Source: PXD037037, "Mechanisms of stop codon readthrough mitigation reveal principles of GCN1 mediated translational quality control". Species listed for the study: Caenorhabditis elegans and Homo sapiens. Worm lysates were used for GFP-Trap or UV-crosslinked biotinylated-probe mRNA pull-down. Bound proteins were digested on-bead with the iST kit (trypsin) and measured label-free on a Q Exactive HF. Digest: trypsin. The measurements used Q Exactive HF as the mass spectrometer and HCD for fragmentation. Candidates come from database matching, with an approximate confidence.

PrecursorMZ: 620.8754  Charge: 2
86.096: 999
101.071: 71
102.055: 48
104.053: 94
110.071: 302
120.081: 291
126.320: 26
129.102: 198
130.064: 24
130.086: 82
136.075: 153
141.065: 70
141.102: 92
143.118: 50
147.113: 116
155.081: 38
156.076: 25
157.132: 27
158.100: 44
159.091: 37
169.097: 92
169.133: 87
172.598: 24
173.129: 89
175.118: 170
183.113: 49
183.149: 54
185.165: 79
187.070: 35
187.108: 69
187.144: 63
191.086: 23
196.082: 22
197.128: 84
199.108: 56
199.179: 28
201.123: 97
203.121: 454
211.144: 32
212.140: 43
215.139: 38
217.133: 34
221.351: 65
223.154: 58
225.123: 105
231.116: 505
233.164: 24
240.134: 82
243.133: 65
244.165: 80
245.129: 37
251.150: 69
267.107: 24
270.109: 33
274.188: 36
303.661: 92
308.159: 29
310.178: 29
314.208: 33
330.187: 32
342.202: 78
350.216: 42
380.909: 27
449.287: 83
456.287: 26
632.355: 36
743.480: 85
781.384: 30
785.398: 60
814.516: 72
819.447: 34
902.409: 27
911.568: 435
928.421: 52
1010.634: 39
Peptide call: MVVPAALK[+58.0055]VVR - 55%
Measured neutral mass: 1239.736 Da
Assignments: 86.096 -> L/I immonium; 104.053 -> M immonium; 141.102 -> internal-PA-CO; 169.097 -> internal-PA; 169.133 -> internal-VP-CO; 175.118 -> y1; 197.128 -> internal-VP; 203.121 -> a2; 231.116 -> b2; 240.134 -> internal-PAA; 274.188 -> y2; 330.187 -> b3; 456.287 -> y8 2+; 743.480 -> y6; 814.516 -> y7; 911.568 -> y8; 1010.634 -> y9